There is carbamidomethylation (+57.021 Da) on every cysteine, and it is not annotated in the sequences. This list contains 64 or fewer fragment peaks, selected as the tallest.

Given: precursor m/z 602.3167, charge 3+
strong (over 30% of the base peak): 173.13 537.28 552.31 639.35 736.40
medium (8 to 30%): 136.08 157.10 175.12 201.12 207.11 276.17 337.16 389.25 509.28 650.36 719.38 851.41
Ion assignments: 175.12 is y1 +R; 276.17 is y2 +T; 389.25 is y3 +L; 552.31 is y4 +Y; 639.35 is y5 +S; 736.40 is y6 +P; 201.12 is b2 +SI; 537.28 is b5 +AQH; 650.36 is b6 +I; 719.38 is b7-18; 173.13 is a2; 509.28 is a5; 337.16 is int(AQH); 136.08 is imm(Y)
Match: SIAQHISFANPSYLTR - weak; or SLAQHISFANPSYLTR - weak
The I/L forms fit the peaks equally well.

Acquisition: Organism: Microbacterium sp. LEw-1055. Sample conditions: strain: Viu22. The protease here was trypsin. The data come from Q Exactive HF.